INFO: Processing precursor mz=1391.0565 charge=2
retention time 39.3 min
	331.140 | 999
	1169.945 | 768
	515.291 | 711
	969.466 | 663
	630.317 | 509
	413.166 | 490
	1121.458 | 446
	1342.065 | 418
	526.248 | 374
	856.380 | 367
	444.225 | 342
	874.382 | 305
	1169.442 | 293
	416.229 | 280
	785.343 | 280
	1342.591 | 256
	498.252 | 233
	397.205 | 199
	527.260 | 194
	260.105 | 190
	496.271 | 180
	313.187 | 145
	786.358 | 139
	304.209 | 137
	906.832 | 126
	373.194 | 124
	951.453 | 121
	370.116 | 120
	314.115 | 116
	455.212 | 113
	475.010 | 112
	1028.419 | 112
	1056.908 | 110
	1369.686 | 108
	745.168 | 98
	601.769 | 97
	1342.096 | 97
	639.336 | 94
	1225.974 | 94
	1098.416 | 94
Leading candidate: MQAIPEDAIPEES[+79.9663]GDEDEDDPDKR
Chance of being right: 90%
Modifications: phosphorylation on S13
Elemental formula: C109H170N29O52PS
Theoretical neutral mass: 2780.1008 Da
Precursor error: -0.8 ppm
Matched intensity: 74%
Cleavages seen: 9 of 23
Protein match: Histone deacetylase 1 (HDAC1, Q13547)
Measured neutral mass: 2780.098 Da
Specificity: one end was not made by the enzyme
Residues whose order the peaks leave open: M1-Q2, P5-D7, P10-D17, E18-D19, P21-R24
Ion assignments:
* 515.291 = y4
* 630.317 = y5
* 874.382 = y7
* 906.832 = y15^2
* 1169.442 = y20^2
* 1225.974 = y21^2
* 260.105 = b2
* 331.140 = b3
* 444.225 = b4
* 785.343 = b7
* 856.380 = b8
* 969.466 = b9
* 314.115 = b3-NH3
* 951.453 = b9-H2O
* 416.229 = a4
* 1342.065 = precursor-H3PO4^2
* 313.187 = int QAI
* 397.205 = int DAIP
* 413.166 = int PEDA
* 455.212 = int IPED
* 526.248 = int PEDAI
* 1169.945 = y20^2 isotope

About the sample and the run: Sample source (organism): Homo sapiens. Proteogenomic study of adenocarcinoma of the esophagogastric junction (AEG), profiling the proteome and phosphoproteome of tumor tissues and paired normal adjacent tissues from 103 untreated patients. Tumor versus normal differences and proteomic subtypes of tumors were examined. Proteolysis was carried out with trypsin. Which instrument? autoflex.